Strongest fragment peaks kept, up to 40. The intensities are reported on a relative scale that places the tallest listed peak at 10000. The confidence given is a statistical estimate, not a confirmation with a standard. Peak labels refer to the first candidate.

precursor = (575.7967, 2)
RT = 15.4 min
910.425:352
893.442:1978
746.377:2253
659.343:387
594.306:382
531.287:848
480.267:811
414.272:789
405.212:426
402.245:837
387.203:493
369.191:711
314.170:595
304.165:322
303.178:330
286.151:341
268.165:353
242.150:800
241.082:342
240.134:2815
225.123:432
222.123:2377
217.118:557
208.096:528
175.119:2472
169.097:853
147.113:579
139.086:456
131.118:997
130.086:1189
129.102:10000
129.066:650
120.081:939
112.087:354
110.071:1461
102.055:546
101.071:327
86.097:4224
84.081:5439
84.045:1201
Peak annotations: y1+ (175.119); y2+ (303.178); y3+ (402.245); y4+ (531.287); y5+ (659.343); y6+ (746.377); y7+ (893.442); b3+ (405.212); y2-NH3+ (286.151); b2-H2O+ (240.134); b3-H2O+ (387.203); a1+ (102.055); imm(E-H2O) (84.045); imm(K-NH3) (84.081); imm(Q) (101.071); imm(R-NH3) (112.087); imm(F) (120.081)
Interpretation: EKFSQEVQR (confidence 0.99)
Modified residues: none | Share of listed intensity explained: 42% | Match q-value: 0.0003 | Precursor neutral mass: 1149.579 Da | Residues whose order the peaks leave open: E1-K2

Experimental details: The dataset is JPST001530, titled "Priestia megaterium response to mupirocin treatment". The material is from Priestia megaterium NBRC 15308 = ATCC 14581. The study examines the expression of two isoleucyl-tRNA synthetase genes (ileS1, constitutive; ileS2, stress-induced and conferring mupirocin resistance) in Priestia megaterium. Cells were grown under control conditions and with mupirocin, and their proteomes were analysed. Conditions of this sample: strain: NBRC 15308 (ATCC 14581). The peptides result from digestion with trypsin. The instrument was Q Exactive.